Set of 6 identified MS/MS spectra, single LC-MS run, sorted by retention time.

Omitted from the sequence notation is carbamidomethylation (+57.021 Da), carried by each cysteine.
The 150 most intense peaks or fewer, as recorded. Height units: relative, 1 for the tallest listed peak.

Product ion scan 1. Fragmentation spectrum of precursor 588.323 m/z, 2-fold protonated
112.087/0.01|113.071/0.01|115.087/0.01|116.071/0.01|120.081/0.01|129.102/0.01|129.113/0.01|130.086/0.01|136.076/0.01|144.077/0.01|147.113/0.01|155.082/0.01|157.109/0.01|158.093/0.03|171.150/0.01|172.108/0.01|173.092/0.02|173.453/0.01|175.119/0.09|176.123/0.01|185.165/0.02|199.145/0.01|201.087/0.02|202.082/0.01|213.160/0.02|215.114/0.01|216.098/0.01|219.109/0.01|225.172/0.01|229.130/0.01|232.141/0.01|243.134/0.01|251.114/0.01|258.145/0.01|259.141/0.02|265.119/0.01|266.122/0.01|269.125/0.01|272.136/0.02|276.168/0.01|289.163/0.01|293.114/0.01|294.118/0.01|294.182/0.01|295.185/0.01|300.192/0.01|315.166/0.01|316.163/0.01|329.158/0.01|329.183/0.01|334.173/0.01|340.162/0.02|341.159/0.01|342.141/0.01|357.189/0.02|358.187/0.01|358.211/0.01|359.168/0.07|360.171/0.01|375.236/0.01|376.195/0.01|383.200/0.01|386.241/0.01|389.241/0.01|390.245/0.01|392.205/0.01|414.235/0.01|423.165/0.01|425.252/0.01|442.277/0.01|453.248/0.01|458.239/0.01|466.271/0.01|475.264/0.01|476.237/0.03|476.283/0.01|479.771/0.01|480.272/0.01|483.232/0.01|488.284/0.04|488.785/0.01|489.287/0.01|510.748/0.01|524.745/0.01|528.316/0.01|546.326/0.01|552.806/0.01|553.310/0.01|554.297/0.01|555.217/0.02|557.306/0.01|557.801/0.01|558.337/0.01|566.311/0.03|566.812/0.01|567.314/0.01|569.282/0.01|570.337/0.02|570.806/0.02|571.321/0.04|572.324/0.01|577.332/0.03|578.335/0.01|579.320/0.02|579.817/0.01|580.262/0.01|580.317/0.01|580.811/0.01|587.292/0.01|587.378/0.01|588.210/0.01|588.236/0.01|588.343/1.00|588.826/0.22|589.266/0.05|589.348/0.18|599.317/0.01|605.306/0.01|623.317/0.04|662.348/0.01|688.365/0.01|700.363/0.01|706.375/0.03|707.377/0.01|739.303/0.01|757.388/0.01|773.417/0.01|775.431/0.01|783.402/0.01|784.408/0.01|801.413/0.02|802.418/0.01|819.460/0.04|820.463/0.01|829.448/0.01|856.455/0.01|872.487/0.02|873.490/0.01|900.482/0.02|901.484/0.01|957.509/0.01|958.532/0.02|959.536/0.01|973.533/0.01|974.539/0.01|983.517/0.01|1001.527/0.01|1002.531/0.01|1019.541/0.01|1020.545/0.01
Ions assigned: 112.087 imm(R-NH3) | 129.113 imm(R) | 157.109 y1-H2O | 158.093 y1-NH3 | 173.092 a2 | 175.119 y1 | 176.123 y1 M+1 | 201.087 b2 | 243.134 internal IE | 259.141 y2-NH3 | 276.168 y2 | 340.162 b3-NH3 | 357.189 b3 | 358.211 y3-NH3 | 375.236 y3 | 392.205 b7-H2O^2 | 453.248 b4-NH3 | 476.283 y4 | 479.771 y8-NH3^2 | 480.272 y8-NH3^2 M+1 | 488.284 y8^2 | 488.785 y8^2 M+1 | 489.287 y8^2 M+2 | 552.806 y9^2 | 571.321 a5 | 572.324 a5 M+1 | 577.332 y5 | 578.335 y5 M+1 | 579.320 parent-H2O^2 | 579.817 parent-H2O^2 M+1 | 580.317 parent-H2O^2 M+2 | 599.317 b5 | 688.365 y6-H2O | 700.363 b6 | 706.375 y6 | 707.377 y6 M+1 | 773.417 a7 | 783.402 b7-H2O | 784.408 b7-H2O M+1 | 801.413 b7 | 802.418 b7 M+1 | 819.460 y7 | 820.463 y7 M+1 | 872.487 a8 | 873.490 a8 M+1 | 900.482 b8 | 901.484 b8 M+1 | 958.532 y8-NH3 | 959.536 y8-NH3 M+1 | 973.533 a9 | 974.539 a9 M+1 | 983.517 b9-H2O | 1001.527 b9 | 1002.531 b9 M+1
Peptide call: AERIETTVTR
Certainty: near certain
Modifications: none; Calculated mass: 1174.6306 Da; Source protein: Large ribosomal subunit protein bL17 (rplQ, Q8RE45); Organism: Fusobacterium nucleatum; Measured neutral mass: 1174.631 Da

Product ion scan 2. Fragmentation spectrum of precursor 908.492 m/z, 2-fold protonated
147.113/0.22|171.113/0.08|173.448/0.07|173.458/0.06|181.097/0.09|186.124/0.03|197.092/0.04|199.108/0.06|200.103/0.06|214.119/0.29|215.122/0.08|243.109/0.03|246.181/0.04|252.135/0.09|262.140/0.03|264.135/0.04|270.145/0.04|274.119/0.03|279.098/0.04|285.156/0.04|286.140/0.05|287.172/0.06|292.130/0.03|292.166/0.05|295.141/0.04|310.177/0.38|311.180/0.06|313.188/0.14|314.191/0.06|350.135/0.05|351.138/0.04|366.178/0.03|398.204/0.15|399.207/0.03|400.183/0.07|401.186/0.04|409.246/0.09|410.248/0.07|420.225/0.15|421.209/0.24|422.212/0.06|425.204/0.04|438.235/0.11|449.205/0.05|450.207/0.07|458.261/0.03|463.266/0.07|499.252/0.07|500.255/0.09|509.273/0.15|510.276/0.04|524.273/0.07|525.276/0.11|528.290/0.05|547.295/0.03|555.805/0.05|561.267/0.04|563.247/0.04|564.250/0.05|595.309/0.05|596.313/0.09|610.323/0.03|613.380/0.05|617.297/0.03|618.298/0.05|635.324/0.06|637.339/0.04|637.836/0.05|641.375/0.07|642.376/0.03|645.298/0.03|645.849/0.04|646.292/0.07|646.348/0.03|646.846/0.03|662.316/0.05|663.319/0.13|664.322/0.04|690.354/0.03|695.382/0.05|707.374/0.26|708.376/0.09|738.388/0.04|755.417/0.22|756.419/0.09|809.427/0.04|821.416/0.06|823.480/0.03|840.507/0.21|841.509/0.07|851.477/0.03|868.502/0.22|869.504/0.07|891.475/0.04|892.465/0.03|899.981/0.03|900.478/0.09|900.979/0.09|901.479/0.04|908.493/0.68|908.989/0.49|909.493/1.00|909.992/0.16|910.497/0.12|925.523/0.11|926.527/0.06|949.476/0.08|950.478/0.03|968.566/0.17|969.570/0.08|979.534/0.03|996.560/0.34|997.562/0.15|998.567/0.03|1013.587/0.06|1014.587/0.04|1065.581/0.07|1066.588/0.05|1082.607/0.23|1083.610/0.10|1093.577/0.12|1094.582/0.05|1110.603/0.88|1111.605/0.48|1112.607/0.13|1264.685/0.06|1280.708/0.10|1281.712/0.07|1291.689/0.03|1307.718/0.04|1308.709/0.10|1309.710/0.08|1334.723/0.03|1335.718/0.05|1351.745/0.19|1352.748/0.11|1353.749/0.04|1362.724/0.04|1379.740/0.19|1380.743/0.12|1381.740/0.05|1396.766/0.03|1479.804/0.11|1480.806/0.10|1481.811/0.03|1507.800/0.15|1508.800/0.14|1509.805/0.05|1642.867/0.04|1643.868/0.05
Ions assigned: 147.113 y1 | 292.166 y2-H2O | 310.177 y2 | 311.180 y2 M+1 | 420.225 y3-H2O | 421.209 y3-NH3 | 422.212 y3-NH3 M+1 | 438.235 y3 | 509.273 y4 | 510.276 y4 M+1 | 610.323 y5 | 645.849 b13-NH3^2 | 646.348 b13-NH3^2 M+1 | 646.846 b13-NH3^2 M+2 | 707.374 y6 | 708.376 y6 M+1 | 821.416 y7 | 899.981 parent-NH3^2 | 908.493 parent^2 | 908.989 parent^2 M+1 | 909.493 parent^2 M+2 | 909.992 parent^2 M+3 | 949.476 y9 | 950.478 y9 M+1 | 1307.718 b13
Peptide call: KLNGNLNIGANPTAQYK
Certainty: near certain
Modifications: none; Calculated mass: 1814.9639 Da; Source protein: Outer membrane protein P1 (EII28_09420, A0A3P1VQE5); Organism: Fusobacterium nucleatum; Measured neutral mass: 1814.969 Da

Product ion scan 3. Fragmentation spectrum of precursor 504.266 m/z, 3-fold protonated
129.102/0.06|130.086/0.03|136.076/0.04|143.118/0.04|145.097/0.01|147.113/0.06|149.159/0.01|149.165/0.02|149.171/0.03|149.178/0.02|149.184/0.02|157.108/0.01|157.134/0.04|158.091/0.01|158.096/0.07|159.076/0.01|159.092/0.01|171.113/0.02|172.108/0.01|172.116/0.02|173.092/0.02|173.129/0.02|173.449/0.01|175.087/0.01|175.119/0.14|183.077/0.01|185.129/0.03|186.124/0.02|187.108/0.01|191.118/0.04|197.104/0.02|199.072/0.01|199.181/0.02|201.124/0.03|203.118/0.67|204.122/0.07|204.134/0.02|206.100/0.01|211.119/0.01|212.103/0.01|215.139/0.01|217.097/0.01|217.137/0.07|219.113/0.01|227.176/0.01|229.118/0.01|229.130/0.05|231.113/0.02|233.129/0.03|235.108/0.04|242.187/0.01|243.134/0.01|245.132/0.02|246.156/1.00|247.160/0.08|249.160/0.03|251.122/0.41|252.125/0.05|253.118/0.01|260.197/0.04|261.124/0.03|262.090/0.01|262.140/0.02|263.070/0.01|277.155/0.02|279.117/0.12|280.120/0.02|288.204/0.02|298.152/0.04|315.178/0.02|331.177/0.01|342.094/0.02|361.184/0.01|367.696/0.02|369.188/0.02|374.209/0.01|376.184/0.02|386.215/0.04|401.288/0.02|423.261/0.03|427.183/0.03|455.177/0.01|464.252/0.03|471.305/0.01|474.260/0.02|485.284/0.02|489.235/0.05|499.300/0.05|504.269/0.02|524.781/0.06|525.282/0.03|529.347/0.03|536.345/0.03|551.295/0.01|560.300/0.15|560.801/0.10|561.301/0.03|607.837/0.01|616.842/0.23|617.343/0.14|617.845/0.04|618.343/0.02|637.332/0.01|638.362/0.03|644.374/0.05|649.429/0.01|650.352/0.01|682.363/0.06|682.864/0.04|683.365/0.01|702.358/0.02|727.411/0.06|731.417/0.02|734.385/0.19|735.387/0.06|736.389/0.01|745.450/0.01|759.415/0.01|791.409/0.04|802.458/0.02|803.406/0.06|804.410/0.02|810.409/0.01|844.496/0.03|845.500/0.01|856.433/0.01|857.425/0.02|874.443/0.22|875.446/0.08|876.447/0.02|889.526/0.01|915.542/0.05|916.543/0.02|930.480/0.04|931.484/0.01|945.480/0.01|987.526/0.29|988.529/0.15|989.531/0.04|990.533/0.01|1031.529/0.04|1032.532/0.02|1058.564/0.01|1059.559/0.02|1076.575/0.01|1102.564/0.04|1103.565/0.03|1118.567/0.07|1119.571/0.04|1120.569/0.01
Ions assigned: 136.076 imm(Y) | 145.097 internal AT-CO | 157.108 y1-H2O | 157.134 internal IA-CO | 158.091 y1-NH3 | 159.076 internal TG | 173.092 internal AT | 175.119 y1 | 185.129 internal IA | 201.124 internal LD-CO | 217.137 internal MI-CO | 229.118 internal LD | 229.130 y2-NH3 | 233.129 internal PY-CO | 245.132 internal MI | 246.156 y2 | 247.160 y2 M+1 | 249.160 internal YL-CO | 251.122 a2 | 252.125 a2 M+1 | 261.124 internal PY | 277.155 internal YL | 279.117 b2 | 280.120 b2 M+1 | 315.178 internal TGR | 361.184 y3 | 367.696 y6^2 | 374.209 internal PYL | 386.215 internal ATGR | 489.235 internal PYLD | 504.269 parent^3 | 524.781 y9^2 | 525.282 y9^2 M+1 | 551.295 y10-H2O^2 | 560.300 y10^2 | 560.801 y10^2 M+1 | 561.301 y10^2 M+2 | 607.837 y11-H2O^2 | 616.842 y11^2 | 617.343 y11^2 M+1 | 617.845 y11^2 M+2 | 618.343 y11^2 M+3 | 637.332 y5 | 682.363 y12^2 | 682.864 y12^2 M+1 | 683.365 y12^2 M+2 | 734.385 y6 | 735.387 y6 M+1 | 736.389 y6 M+2 | 930.480 y8-NH3 | 931.484 y8-NH3 M+1 | 1031.529 y9-NH3 | 1032.532 y9-NH3 M+1 | 1102.564 y10-NH3 | 1103.565 y10-NH3 M+1
Peptide call: FMIATGRPYLDAR
Certainty: near certain
Modifications: none; Calculated mass: 1509.7762 Da; Source protein: Cof-like hydrolase (HMPREF0397_0693, D5RBV8); Organism: Fusobacterium nucleatum; Measured neutral mass: 1509.776 Da

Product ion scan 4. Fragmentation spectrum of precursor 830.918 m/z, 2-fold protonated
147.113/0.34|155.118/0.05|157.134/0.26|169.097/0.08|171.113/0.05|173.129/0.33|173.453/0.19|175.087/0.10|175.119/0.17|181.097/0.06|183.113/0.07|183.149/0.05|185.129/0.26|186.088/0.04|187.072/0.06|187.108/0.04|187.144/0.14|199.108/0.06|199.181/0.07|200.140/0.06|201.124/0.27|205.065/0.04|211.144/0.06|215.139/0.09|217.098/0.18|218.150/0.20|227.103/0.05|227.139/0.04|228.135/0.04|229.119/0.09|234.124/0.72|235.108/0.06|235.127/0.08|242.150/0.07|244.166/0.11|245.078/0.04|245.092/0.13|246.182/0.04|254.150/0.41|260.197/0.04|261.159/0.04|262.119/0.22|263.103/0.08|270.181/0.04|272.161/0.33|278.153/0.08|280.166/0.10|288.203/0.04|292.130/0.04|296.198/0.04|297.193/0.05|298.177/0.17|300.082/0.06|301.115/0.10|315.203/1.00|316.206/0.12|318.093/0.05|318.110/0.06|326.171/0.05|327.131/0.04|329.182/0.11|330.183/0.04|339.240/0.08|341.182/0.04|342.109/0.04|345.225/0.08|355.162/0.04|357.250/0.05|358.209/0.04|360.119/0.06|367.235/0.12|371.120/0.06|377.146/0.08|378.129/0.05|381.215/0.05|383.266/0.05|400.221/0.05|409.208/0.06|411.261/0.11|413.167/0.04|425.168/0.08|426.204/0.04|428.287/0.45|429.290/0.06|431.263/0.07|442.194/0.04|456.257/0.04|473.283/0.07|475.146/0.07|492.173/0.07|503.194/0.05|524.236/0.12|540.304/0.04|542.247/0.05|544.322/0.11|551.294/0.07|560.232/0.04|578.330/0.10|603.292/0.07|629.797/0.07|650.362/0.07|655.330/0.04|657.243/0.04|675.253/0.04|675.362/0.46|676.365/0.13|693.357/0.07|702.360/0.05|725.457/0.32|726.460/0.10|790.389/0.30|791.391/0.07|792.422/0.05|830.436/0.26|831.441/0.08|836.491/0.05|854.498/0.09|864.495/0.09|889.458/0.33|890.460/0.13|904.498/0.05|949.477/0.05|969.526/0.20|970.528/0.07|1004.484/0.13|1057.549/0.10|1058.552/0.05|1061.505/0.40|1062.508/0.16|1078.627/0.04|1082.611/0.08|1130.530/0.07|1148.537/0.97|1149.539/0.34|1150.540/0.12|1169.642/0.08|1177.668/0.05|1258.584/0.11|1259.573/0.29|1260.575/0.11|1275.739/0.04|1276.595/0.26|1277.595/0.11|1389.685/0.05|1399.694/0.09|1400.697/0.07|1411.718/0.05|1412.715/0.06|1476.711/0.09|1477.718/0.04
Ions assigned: 157.134 a2 | 175.119 y1 | 185.129 b2 | 244.166 a3 | 254.150 b3-H2O | 272.161 b3 | 288.203 y2 | 318.110 internal DMA | 329.182 internal SLQ | 330.183 internal SLQ M+1 | 345.225 y3 | 367.235 b4-H2O | 456.257 y4-NH3 | 473.283 y4 | 544.322 y5 | 629.797 y12-H2O^2 | 675.362 y6 | 676.365 y6 M+1 | 790.389 y7 | 791.391 y7 M+1 | 889.458 y8 | 890.460 y8 M+1 | 1004.484 y9 | 1061.505 y10 | 1062.508 y10 M+1 | 1130.530 y11-H2O | 1148.537 y11 | 1149.539 y11 M+1 | 1150.540 y11 M+2 | 1258.584 y12-H2O | 1259.573 y12-NH3 | 1260.575 y12-NH3 M+1 | 1276.595 y12 | 1277.595 y12 M+1 | 1389.685 y13 | 1476.711 y14 | 1477.718 y14 M+1
Peptide call: ALSLQSGDVDMAQGIR
Certainty: near certain
Modifications: none; Calculated mass: 1659.8250 Da; Source protein: ABC transporter, substrate-binding protein, family 5 (HMPREF0397_0924, D5RCI9); Organism: Fusobacterium nucleatum; Measured neutral mass: 1659.821 Da
Likely co-fragmented peptide: NFDDSLDEPTVLPAK, 2+, precursor 830.91. Ions: 147.113 y1 | 218.150 y2 | 262.119 b2 | 315.203 y3 | 377.146 b3 | 428.287 y4 | 492.173 b4 | 725.457 y7 | 854.498 y8 | 969.526 y9 | 1082.611 y10 | 1169.642 y11 | 1399.694 y13

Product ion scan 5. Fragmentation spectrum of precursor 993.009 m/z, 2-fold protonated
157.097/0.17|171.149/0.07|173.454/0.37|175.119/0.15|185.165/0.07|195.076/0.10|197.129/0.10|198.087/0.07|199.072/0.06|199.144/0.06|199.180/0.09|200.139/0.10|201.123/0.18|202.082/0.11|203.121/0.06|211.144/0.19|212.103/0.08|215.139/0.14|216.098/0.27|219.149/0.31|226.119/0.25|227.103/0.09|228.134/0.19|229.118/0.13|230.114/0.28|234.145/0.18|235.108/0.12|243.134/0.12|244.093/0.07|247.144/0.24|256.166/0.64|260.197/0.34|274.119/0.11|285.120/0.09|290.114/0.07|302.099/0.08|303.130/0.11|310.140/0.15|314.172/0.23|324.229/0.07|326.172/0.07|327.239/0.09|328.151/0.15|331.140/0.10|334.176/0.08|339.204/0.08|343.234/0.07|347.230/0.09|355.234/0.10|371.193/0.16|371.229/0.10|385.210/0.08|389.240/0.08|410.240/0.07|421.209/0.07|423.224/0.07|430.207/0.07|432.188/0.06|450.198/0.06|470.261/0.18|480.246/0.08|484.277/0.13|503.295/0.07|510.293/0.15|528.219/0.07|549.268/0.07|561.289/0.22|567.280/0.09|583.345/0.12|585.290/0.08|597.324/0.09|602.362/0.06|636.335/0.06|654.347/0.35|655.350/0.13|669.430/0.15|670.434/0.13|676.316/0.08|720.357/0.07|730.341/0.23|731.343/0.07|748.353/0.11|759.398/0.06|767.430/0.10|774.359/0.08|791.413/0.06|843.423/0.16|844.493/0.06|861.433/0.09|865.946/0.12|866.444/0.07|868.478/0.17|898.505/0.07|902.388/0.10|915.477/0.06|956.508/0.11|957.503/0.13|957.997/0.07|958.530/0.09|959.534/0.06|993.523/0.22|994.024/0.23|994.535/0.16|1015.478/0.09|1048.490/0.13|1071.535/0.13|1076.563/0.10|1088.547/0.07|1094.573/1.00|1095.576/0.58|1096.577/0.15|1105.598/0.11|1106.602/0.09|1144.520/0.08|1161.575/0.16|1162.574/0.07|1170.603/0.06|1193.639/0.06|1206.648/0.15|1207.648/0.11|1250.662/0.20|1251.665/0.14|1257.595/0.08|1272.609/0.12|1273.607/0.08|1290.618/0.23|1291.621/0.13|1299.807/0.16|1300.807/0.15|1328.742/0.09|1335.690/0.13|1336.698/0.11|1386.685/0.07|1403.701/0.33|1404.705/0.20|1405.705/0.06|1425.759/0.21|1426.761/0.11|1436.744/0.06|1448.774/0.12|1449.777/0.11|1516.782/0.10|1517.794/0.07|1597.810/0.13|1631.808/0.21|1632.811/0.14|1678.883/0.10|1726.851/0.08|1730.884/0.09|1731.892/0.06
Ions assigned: 219.149 a2 | 234.145 y2 | 247.144 b2 | 285.120 internal SQS-H2O | 303.130 internal SQS | 310.140 internal PET-H2O | 326.172 internal VPE | 328.151 internal PET | 331.140 internal SWG | 334.176 b3 | 347.230 y3 | 421.209 internal IGSY | 430.207 internal SWGV | 450.198 internal FSQS | 510.293 y4 | 549.268 b5 | 585.290 internal PETIGS | 597.324 y5 | 636.335 y6-H2O | 654.347 y6 | 655.350 y6 M+1 | 767.430 y7 | 774.359 b7-H2O | 868.478 y8 | 1076.563 y10-H2O | 1094.573 y10 | 1095.576 y10 M+1 | 1096.577 y10 M+2 | 1193.639 y11 | 1250.662 y12 | 1251.665 y12 M+1 | 1436.744 y13
Peptide call: VFSQSWGVPETIGSYISK
Certainty: near certain
Modifications: none; Calculated mass: 1983.9942 Da; Source protein: Peptidase S8/S53 domain-containing protein (HMPREF0397_0100, D5RA65); Organism: Fusobacterium nucleatum; Measured neutral mass: 1984.003 Da

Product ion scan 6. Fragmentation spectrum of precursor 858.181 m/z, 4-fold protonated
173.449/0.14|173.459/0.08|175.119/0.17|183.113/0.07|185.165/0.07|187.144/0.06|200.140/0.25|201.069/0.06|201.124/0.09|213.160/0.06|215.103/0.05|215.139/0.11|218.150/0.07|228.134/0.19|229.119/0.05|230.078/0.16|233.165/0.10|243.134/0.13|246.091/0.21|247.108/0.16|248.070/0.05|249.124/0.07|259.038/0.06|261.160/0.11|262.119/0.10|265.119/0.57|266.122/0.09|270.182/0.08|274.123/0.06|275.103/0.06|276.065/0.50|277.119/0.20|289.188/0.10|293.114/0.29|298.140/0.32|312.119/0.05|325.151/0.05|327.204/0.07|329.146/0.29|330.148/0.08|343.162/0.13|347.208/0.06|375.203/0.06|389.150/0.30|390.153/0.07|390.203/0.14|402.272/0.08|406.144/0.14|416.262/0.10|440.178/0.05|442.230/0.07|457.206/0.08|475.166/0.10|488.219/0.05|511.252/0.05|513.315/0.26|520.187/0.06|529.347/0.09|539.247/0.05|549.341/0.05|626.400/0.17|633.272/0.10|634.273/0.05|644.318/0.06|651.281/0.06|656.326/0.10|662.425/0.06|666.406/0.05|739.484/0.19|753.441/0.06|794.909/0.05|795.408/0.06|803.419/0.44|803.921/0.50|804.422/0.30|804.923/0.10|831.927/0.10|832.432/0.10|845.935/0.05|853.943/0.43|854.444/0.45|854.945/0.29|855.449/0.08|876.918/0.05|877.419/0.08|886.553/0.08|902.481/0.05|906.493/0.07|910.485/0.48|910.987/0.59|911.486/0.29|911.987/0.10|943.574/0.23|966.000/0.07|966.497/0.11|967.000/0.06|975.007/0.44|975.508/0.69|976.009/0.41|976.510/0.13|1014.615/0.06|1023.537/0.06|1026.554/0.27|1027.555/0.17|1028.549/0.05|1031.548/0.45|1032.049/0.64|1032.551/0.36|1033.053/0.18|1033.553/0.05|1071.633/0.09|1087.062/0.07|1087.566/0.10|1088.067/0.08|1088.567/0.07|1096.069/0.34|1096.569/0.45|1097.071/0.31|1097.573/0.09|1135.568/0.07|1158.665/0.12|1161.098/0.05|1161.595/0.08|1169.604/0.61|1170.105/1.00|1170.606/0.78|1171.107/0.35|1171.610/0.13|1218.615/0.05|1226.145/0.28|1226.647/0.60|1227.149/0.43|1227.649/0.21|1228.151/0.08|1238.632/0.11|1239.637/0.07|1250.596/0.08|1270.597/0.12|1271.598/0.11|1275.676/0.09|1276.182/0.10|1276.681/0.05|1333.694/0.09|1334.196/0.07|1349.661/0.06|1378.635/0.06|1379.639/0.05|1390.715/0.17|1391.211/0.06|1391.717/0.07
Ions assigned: 175.119 y1 | 265.119 a2 | 266.122 a2 M+1 | 275.103 b2-H2O | 293.114 b2 | 329.146 internal NDV | 330.148 internal NDV M+1 | 343.162 internal LND | 389.150 internal DCL | 390.153 internal DCL M+1 | 390.203 internal IFE | 406.144 b3-H2O | 416.262 y4 | 442.230 internal LNDV | 457.206 internal NLND | 520.187 b4-H2O | 529.347 y5 | 633.272 b5-H2O | 634.273 b5-H2O M+1 | 651.281 b5 | 666.406 y6 | 753.441 y7 | 794.909 y14-NH3^2 | 795.408 y14-NH3^2 M+1 | 803.419 y14^2 | 803.921 y14^2 M+1 | 804.422 y14^2 M+2 | 804.923 y14^2 M+3 | 853.943 y15^2 | 854.444 y15^2 M+1 | 854.945 y15^2 M+2 | 855.449 y15^2 M+3 | 910.485 y16^2 | 910.987 y16^2 M+1 | 911.486 y16^2 M+2 | 911.987 y16^2 M+3 | 966.000 y17-H2O^2 | 966.497 y17-NH3^2 | 967.000 y17-NH3^2 M+1 | 975.007 y17^2 | 975.508 y17^2 M+1 | 976.009 y17^2 M+2 | 976.510 y17^2 M+3 | 1026.554 y9 | 1027.555 y9 M+1 | 1031.548 y18^2 | 1032.049 y18^2 M+1 | 1032.551 y18^2 M+2 | 1033.053 y18^2 M+3 | 1087.062 y19-H2O^2 | 1087.566 y19-H2O^2 M+1 | 1088.067 y19-H2O^2 M+2 | 1088.567 y19-H2O^2 M+3 | 1096.069 y19^2 | 1096.569 y19^2 M+1 | 1097.071 y19^2 M+2 | 1097.573 y19^2 M+3 | 1161.098 y20-NH3^2 | 1161.595 y20-NH3^2 M+1 | 1169.604 y20^2 | 1170.105 y20^2 M+1 | 1170.606 y20^2 M+2 | 1171.107 y20^2 M+3 | 1226.145 y21^2 | 1226.647 y21^2 M+1 | 1227.149 y21^2 M+2 | 1227.649 y21^2 M+3 | 1238.632 y11 | 1239.637 y11 M+1 | 1275.676 y22^2 | 1276.182 y22^2 M+1 | 1276.681 y22^2 M+2
Peptide call: EYMNLNDVIFELEITPNRPDCLSHIGIAR
Certainty: near certain
Modifications: only the fixed ones; Calculated mass: 3428.6857 Da; Source protein: Phenylalanine--tRNA ligase beta subunit (pheT, Q8RHB5); Organism: Fusobacterium nucleatum; Measured neutral mass: 3428.695 Da

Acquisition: Biological source: Fusobacterium nucleatum subsp. nucleatum ATCC 23726. Experimental condition: strain: ATCC 23726; material: cells; genome: NZ_CP028109.1. Cleaved with trypsin. These are HCD spectra acquired on Orbitrap Fusion.